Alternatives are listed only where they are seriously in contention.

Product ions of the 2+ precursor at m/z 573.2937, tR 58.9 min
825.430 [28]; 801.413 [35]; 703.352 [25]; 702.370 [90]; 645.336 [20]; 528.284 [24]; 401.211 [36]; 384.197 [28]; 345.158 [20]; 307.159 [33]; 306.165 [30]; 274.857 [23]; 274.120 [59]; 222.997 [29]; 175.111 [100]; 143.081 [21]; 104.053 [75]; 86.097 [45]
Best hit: AAMAVGMLPER
Conf.: 99%
Theoretical neutral mass: 1144.5733 Da | Error: -0.4 ppm | Explained intensity: 56% | Backbone bonds with an ion: 6 of 10 | Observed mass: 1144.573 Da
Peak assignments:
401.211	y3
645.336	y5
702.370	y6
801.413	y7
143.081	b2
274.120	b3
345.158	b4
86.097	imm. L/I
104.053	imm. M

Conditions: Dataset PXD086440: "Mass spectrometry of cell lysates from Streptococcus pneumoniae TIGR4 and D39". The study covers Streptococcus pneumoniae TIGR4 and Streptococcus pneumoniae D39. The sample: strain: D39; genotype: wild type; material: cell lysate; extract: size-exclusion fractions 4-5, >10 kDa, SDS-PAGE band. The enzyme used for digestion was trypsin. Note that the instrument was Q Exactive HF.